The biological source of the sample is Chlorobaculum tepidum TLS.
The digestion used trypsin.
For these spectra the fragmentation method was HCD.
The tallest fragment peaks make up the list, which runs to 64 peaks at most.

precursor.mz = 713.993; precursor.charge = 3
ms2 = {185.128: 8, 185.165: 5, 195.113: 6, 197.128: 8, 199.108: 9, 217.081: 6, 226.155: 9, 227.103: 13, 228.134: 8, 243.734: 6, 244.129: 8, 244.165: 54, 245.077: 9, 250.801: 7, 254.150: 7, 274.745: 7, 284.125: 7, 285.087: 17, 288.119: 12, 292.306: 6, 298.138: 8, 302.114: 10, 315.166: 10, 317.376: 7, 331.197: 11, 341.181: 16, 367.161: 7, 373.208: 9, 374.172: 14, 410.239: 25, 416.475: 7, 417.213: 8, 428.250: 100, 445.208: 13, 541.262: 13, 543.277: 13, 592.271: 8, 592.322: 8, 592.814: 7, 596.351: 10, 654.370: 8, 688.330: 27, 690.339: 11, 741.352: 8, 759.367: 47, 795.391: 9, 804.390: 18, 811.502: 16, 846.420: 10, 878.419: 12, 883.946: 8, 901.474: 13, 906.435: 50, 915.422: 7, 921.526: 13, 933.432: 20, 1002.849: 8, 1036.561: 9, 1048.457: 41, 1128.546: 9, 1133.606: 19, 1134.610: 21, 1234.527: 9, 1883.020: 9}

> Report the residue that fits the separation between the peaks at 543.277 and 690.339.
Here the gap is 147.062, a match for phenylalanine (F) with its residue mass of 147.068.

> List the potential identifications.
KDAPEFAFWDENFDPSPK, firm, 99%

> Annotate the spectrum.
217.081 is internal DE-CO | 226.155 is y2-H2O | 227.103 is b2-NH3 | 244.129 is b2 | 244.165 is y2 | 245.077 is internal DE | 284.125 is internal DAP | 298.138 is b3-NH3 | 302.114 is internal WD | 315.166 is b3 | 331.197 is y3 | 374.172 is internal PEF | 410.239 is y4-H2O | 428.250 is y4 | 445.208 is b8-NH3++ | 541.262 is b5 | 543.277 is y5 | 688.330 is b6 | 690.339 is y6 | 741.352 is b7-H2O | 759.367 is b7 | 804.390 is y7 | 906.435 is b8 | 915.422 is y8-H2O | 933.432 is y8 | 1048.457 is y9 | 1234.527 is y10

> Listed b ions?
b2, b3, b5, b6, b7 and b8.